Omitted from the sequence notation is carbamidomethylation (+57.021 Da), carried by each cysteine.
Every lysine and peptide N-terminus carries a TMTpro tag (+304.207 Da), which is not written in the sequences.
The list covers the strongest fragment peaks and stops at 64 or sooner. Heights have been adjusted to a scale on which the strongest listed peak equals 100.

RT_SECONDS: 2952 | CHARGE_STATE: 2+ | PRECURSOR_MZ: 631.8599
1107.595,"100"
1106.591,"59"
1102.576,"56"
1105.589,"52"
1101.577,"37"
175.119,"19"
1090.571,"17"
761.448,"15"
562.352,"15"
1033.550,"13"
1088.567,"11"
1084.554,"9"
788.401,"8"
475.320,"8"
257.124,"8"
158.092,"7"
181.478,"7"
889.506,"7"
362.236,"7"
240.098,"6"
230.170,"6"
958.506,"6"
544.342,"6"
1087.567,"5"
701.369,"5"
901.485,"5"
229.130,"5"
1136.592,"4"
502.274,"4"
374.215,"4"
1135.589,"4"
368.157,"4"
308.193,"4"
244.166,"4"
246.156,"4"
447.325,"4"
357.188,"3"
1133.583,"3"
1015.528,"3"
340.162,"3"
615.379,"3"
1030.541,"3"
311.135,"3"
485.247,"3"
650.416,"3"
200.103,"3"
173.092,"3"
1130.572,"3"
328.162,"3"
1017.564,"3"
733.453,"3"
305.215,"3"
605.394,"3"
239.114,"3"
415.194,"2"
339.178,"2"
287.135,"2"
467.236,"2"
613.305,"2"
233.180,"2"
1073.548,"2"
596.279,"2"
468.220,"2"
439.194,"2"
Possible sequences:
1. GLSAQQQAR | firm, 99%
Mods: only the fixed ones | Calculated mass: 1261.7063 Da | Source protein: Chromogranin-A (Chga, P26339) | Position in protein: 223-231 | Taxon: Mus musculus | Order not shown by the fragments: A4-Q5
Annotation: y1 175.119 | y2 246.156 | y3 374.215 | y4 502.274 | y6 701.369 | y7 788.401 | y8 901.485 | b1 362.236 | b2 475.320 | b3 562.352 | b5 761.448 | b6 889.506 | b7 1017.564 | y1-NH3 158.092 | y2-NH3 229.130 | y3-NH3 357.188 | y4-NH3 485.247 | y5-NH3 613.305 | b3-H2O 544.342 | b4-H2O 615.379 | a2 447.325 | a5 733.453 | int. SAQ 287.135 | int. AQQ 328.162 | int. SAQQ 415.194 | whole tag 305.215

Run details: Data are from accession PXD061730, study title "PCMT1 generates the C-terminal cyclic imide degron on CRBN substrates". Species in the dataset: Homo sapiens and Mus musculus. Sample details: run type: fraction series; material: hippocampus; tmt channels: wild type and Crbn knockout mice (4 each); fraction: 4. Protease for the digest: trypsin. For these measurements the instrument was Orbitrap Eclipse and fragmentation was done by HCD.